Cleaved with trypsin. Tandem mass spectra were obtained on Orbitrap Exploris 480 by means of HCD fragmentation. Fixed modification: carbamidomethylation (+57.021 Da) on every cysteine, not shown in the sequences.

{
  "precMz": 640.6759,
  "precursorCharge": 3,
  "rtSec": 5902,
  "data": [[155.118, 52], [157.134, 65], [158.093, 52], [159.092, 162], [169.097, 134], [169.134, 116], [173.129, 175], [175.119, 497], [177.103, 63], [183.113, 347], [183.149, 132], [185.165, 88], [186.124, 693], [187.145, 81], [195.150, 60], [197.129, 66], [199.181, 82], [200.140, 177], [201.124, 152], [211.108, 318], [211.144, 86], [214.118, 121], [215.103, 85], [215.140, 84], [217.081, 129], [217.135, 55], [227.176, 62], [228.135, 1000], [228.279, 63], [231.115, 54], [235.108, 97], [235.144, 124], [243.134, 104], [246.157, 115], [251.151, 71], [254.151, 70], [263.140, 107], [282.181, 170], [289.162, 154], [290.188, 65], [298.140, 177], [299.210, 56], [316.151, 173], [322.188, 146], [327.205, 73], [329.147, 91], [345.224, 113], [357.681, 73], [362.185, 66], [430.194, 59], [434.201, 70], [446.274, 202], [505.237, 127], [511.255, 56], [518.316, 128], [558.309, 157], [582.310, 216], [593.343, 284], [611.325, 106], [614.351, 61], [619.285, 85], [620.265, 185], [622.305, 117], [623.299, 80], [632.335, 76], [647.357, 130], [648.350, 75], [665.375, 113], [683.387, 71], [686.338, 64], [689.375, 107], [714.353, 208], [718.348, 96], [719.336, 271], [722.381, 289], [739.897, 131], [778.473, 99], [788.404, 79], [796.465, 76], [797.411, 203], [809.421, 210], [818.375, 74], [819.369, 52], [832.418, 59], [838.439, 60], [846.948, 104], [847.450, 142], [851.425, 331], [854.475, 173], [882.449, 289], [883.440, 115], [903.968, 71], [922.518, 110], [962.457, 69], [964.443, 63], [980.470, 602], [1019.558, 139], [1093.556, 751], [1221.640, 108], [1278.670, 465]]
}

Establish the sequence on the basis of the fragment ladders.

The precursor ion at m/z 640.6759 carries charge 3+, so its neutral mass is 1919.006 Da.

From the C-terminus, the y series, with water plus one proton (19.018) as its origin:
y1 175.119: +156.101 = R
y2 246.157: +71.038 = A
y3 345.224: +99.067 = V
y4 446.274: +101.050 = T
y5 593.343: +147.069 = F
y6 722.381: +129.038 = E
y7 851.425: +129.044 = E
y8 980.470: +129.045 = E
y9 1093.556: +113.086 = L/I
y10 1221.640: +128.084 = K
y11 1278.670: +57.030 = G
Gap between the last y ion and the whole peptide (MH+): 641.34 = an open gap

The b ions, taken from the N-terminus, build up from a proton (1.007):
b2 228.135: +227.128 = maybe A + R, or L/I + N, or Q + V; order not shown
b3 327.205: +99.070 = V

Between the cleavages of b 327.205 and y 1278.670, by the precursor mass: 315.15 = an open gap

Putting the steps together: {227.128}V{315.15}GKLEEEFTVAR. This is not a full sequence. L = Leu or Ile.

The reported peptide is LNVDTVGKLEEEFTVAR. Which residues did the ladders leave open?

227.128: LN, 227.127 by calculation
315.15: DTV, 315.143 by calculation
Its calculated mass is 1919.000 Da, and the precursor gives 1919.006.

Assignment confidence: secure, 99%
Marked peaks: 175.119 is y1, 246.157 is y2, 345.224 is y3, 446.274 is y4, 593.343 is y5, 722.381 is y6, 851.425 is y7, 980.470 is y8, 1093.556 is y9, 1221.640 is y10, 611.325 is y10^2, 1278.670 is y11, 689.375 is y12^2, 739.897 is y13^2, 797.411 is y14^2, 846.948 is y15^2, 903.968 is y16^2, 228.135 is b2, 327.205 is b3, 788.404 is b14^2, 158.093 is y1-NH3, 962.457 is y8-H2O, 838.439 is y15-NH3^2, 211.108 is b2-NH3, 200.140 is a2, 299.210 is a3, 173.129 is internal TV-CO, 183.113 is internal TV-H2O, 186.124 is internal GK, 201.124 is internal TV, 214.118 is internal NV, 215.103 is internal VD, 215.140 is internal LE-CO, 217.081 is internal DT, 243.134 is internal LE, 298.140 is internal VDT-H2O, 316.151 is internal VDT, 329.147 is internal NVD, 430.194 is internal NVDT, 847.450 is y15^2+i